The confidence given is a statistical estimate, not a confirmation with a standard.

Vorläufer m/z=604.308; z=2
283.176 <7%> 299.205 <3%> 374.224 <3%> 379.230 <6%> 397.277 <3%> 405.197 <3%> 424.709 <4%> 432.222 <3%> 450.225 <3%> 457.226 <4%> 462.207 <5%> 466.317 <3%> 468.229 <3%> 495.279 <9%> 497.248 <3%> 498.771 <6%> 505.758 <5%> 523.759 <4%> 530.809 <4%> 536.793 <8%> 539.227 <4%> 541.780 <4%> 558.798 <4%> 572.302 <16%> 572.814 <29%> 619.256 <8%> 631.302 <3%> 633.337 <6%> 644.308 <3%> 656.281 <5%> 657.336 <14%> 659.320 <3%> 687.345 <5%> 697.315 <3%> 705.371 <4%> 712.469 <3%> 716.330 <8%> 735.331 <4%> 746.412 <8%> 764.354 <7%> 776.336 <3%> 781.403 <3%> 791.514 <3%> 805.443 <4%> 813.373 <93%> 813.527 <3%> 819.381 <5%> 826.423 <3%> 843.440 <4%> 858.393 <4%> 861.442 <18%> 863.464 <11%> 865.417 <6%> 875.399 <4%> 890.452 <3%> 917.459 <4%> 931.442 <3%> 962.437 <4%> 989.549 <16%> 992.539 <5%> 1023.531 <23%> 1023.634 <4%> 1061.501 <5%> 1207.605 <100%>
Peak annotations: {"prec": 1207.605, "y7": 861.442, "y8": 989.549, "y8^2": 495.279, "y6": 746.412, "b3-CH4SO": 283.176, "y5": 633.337, "b4": 462.207, "b9": 1061.501, "b7": 875.399, "b7-NH3": 858.393, "y7-H2O": 843.440, "b8": 962.437}
Assignment: AM[Oxidation]KDIHYSVK
Match confidence: 0.90
Could also be: none in contention
Molecular formula: C53H86N14O16S
Explained intensity: 34%
Bond coverage: 7 of 9
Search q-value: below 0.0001
Protein's organism: Homo sapiens
Order taken from the database: A1-M2, H6-Y7

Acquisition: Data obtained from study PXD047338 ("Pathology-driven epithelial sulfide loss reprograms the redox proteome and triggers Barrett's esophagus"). In terms of species, the sample is from Homo sapiens. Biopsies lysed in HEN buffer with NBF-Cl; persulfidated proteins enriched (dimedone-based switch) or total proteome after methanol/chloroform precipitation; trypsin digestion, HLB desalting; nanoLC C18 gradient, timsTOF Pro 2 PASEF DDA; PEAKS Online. Experimental condition: material: esophageal biopsy. Protease for the digest: trypsin. Source instrument: timsTOF Pro 2.